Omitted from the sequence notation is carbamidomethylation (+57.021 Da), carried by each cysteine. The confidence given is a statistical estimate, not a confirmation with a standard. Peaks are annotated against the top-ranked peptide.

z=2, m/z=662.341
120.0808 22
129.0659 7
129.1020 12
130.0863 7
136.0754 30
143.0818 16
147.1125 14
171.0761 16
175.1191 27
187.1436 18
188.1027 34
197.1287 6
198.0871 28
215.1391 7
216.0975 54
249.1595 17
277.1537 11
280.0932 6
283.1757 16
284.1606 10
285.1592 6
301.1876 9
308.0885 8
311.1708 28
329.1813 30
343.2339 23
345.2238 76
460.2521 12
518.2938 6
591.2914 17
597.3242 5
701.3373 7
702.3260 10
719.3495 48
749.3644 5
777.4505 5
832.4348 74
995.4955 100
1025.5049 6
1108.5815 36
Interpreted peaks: 136.0754 (imm Y), 175.1191 (y1), 187.1436 (int TL-CO), 188.1027 (a2), 197.1287 (int TL-H2O), 198.0871 (b2-H2O), 215.1391 (int TL), 216.0975 (b2), 249.1595 (int LY-CO), 277.1537 (int LY), 301.1876 (a3), 311.1708 (b3-H2O), 329.1813 (b3), 460.2521 (y4), 518.2938 (int LYLQ), 591.2914 (y5), 701.3373 (y6-H2O), 702.3260 (y6-NH3), 719.3495 (y6), 832.4348 (y7), 995.4955 (y8), 1108.5815 (y9)
Candidate sequences:
1. NTLYLQMGS[Formyl]LR (confidence 0.85)
Theoretical neutral mass: 1322.6653 Da | Cleavages seen: 7 of 10 | From protein: Immunoglobulin heavy variable 3-64 (IGHV3-64, A0A075B6Q5) | Residues: 97-107 | Taxon: Homo sapiens | Measured neutral mass: 1322.667 Da | Stretches of unproven order: N1-T2, G8-L10

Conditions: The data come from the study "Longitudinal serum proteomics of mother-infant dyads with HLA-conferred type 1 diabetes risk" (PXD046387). This one is from Homo sapiens. Proteins were cut into peptides with trypsin. Spectra were recorded on Q Exactive HF using HCD fragmentation.